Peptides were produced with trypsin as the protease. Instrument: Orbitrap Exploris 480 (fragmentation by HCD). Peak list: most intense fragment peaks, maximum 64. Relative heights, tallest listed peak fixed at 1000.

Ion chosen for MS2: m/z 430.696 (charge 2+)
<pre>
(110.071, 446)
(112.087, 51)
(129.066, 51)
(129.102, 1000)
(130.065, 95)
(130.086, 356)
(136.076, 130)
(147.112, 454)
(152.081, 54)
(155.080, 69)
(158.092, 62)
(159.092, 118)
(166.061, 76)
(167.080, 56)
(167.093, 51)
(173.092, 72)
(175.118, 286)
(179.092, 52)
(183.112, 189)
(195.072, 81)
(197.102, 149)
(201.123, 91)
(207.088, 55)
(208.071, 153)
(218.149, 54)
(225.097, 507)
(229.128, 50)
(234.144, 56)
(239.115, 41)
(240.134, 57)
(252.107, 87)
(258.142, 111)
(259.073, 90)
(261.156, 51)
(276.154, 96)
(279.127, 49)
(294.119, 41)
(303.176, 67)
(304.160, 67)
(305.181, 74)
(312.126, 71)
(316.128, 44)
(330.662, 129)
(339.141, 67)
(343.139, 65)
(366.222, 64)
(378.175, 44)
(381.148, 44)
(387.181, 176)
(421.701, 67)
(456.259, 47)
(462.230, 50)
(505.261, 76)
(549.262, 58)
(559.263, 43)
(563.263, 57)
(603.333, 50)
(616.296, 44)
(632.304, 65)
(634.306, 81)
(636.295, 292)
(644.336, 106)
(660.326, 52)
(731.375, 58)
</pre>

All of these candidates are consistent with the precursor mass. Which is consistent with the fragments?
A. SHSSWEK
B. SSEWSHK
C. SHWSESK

It's A: SHSSWEK.

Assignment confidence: confident
Fragment annotation:
y1	147.112
y2	276.154
y3	462.230
y4	549.262
y5	636.295
y6^2	387.181
b2	225.097
b3	312.126
y1-18	129.102
y1-17	130.086
y2-18	258.142
y6-18^2	378.175
b2-18	207.088
b3-18	294.119
b4-18	381.148
a2	197.102
internal WE	316.128
H immonium	110.071
W immonium	159.092